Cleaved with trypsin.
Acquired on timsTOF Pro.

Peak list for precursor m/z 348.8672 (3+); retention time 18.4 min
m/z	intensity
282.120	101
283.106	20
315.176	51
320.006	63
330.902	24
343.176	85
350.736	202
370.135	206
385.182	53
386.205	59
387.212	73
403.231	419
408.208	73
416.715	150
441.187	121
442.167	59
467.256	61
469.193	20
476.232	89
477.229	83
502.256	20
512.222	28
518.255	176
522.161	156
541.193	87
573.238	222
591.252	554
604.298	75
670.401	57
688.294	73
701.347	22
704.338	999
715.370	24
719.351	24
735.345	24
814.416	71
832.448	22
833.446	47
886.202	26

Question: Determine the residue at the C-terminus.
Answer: L/I, that is, leucine or isoleucine.

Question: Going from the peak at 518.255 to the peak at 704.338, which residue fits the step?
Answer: The observed gap, 186.083, agrees with the residue mass of tryptophan (W), 186.079.

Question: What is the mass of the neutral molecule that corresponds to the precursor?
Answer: Mass (neutral) 1043.580 Da, computed as (m/z − 1.00728) × 3.

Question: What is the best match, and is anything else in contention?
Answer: IVKWDRDL
Match confidence: near certain

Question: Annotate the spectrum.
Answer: 386.205 [y3-17], 403.231 [y3], 408.208 [y6-17^2], 416.715 [y6^2], 518.255 [y4], 573.238 [internal WDRD], 704.338 [y5], 814.416 [y6-18]

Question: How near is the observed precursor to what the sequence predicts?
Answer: theoretical_mz=348.8661; error=+3.2 ppm.

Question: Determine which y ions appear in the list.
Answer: y3, y4, y5 and y6.